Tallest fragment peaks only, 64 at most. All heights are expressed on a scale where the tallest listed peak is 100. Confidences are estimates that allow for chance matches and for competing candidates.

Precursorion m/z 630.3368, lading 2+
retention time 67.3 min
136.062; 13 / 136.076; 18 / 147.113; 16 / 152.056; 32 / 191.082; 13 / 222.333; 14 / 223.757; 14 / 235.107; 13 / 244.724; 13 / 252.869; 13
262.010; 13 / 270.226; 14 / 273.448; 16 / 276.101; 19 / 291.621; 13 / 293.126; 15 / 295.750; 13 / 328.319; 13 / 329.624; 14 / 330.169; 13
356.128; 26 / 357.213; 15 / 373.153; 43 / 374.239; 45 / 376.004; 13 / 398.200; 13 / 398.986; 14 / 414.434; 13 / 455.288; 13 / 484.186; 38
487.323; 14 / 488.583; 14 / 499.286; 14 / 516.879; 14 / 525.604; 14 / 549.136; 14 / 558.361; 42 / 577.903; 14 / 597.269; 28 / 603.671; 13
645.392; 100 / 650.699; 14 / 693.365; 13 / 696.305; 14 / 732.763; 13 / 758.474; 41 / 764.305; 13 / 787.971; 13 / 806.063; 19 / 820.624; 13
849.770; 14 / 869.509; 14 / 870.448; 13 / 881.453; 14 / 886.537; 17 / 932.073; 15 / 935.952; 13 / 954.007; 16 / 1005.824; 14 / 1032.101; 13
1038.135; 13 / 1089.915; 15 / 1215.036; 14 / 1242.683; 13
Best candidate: EPM(ox)QLSAINIK
Certainty: firm, 99%
Theoretical neutral mass: 1258.6591 Da; Mass error: -0.1 ppm; Explained intensity: 38%; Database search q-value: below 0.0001
Assignments: 147.113 is y1; 374.239 is y3; 487.323 is y4; 558.361 is y5; 645.392 is y6; 758.474 is y7; 886.537 is y8; 357.213 is y3-NH3; 869.509 is y8-NH3; 356.128 is b3-H2O; 484.186 is b4-H2O; 597.269 is b5-H2O; 373.153 is internal PM(ox)Q

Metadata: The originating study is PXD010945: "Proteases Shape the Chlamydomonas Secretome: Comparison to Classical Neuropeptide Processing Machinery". The sample material stems from Chlamydomonas reinhardtii. The sample: material: soluble secretome of mating gametes; extract: SDS-PAGE gel slice, tryptic digest. Digest: trypsin. The instrument in this experiment was Orbitrap Fusion.